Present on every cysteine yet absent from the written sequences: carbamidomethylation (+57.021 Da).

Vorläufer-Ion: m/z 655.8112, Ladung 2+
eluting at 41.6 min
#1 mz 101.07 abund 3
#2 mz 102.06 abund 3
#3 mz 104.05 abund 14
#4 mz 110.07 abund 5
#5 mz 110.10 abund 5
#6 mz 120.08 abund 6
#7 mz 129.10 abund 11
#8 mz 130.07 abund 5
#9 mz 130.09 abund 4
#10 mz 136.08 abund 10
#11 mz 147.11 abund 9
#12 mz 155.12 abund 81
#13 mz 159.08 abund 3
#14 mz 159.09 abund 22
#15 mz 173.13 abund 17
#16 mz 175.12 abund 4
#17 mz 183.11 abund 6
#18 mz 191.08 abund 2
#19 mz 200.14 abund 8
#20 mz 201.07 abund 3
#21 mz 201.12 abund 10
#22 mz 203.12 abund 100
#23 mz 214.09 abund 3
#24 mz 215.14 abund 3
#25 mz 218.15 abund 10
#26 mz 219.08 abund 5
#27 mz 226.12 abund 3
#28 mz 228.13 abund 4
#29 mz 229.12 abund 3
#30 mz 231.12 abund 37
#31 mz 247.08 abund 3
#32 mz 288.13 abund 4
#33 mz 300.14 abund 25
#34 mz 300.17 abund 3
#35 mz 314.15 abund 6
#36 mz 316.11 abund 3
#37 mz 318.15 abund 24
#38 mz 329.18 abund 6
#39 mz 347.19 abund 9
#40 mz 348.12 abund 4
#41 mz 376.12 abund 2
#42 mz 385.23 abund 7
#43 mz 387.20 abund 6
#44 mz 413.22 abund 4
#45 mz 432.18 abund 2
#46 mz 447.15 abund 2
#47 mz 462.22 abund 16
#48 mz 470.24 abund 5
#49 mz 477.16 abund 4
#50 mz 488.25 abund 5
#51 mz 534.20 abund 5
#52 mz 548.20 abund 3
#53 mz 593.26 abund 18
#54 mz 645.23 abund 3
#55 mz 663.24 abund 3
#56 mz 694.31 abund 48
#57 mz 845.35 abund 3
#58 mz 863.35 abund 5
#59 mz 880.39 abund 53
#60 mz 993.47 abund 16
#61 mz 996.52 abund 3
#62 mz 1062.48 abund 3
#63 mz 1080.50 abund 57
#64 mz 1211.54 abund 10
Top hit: VMSLWTMDEAK
Estimated confidence: 99%
PTMs: none | Calculated monoisotopic mass: 1309.6046 Da | Precursor mass error: +2.4 ppm | Share of listed intensity explained: 74% | Cleavages seen: 10 of 10 | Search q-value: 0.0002 | Protein: Phosphoenolpyruvate-protein phosphotransferase (ptsP, B0MJA7) | Neutral mass: 1309.608 Da | Residues the ladder does not order: none
Peak annotations: 102.06 = immonium E, 104.05 = immonium M, 129.10 = y1-H2O, 130.09 = y1-NH3, 147.11 = y1, 159.09 = immonium W, 191.08 = int. MS-CO, 200.14 = y2-H2O, 201.07 = int. MS-H2O, 201.12 = y2-NH3, 203.12 = a2, 218.15 = y2, 219.08 = int. MS, 231.12 = b2, 247.08 = int. MD, 288.13 = int. WT, 300.14 = b3-H2O, 300.17 = int. LW, 316.11 = int. DEA, 318.15 = b3, 329.18 = y3-H2O, 347.19 = y3, 348.12 = int. TMD, 376.12 = int. MDE, 387.20 = int. SLW, 413.22 = b4-H2O, 432.18 = y7-NH3++, 447.15 = int. MDEA, 462.22 = y4, 477.16 = int. TMDE, 488.25 = int. SLWT, 593.26 = y5, 694.31 = y6, 863.35 = y7-NH3, 880.39 = y7, 993.47 = y8, 1080.50 = y9, 1211.54 = y10

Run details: Species in the dataset: Anaerostipes caccae and Pseudoramibacter alactolyticus. For digestion, trypsin was used. Spectra from Q Exactive, fragmentation method HCD.